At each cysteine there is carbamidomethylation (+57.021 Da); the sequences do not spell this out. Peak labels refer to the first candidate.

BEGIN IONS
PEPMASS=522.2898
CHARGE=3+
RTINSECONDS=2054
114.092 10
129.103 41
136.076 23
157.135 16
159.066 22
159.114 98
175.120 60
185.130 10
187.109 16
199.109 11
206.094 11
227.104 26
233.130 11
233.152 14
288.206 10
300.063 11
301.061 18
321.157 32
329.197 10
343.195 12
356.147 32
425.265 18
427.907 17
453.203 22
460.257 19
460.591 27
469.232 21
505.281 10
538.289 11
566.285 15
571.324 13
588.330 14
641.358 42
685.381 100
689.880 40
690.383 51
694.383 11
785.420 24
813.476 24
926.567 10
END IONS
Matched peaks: 136.076: imm. Y, 159.114: a(2), 175.120: y(1), 187.109: b(2), 199.109: internal PE-28, 227.104: internal PE, 288.206: y(2), 343.195: y(5)^2, 356.147: internal PEE, 425.265: y(3), 427.907: y(10)^3, 453.203: internal PPEE, 460.257: y(11)^3, 460.591: y(11)^3 M+1, 469.232: internal PEEL, 566.285: internal PPEEL, 588.330: y(4), 641.358: y(10)^2, 685.381: y(5), 689.880: y(11)^2, 690.383: y(11)^2 M+1, 694.383: internal PPEELK, 813.476: y(6), 926.567: y(7)
Candidate: SVPPEELKPYHIR
Certainty: 99%
Runners-up: nothing close
PTMs: none; Formula: C72H113N19O20; Calculated monoisotopic mass: 1563.8409 Da; Intensity explained: 73%; Bond coverage: 9 of 12

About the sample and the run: Organism of origin: Homo sapiens. Fragmentation mode: HCD.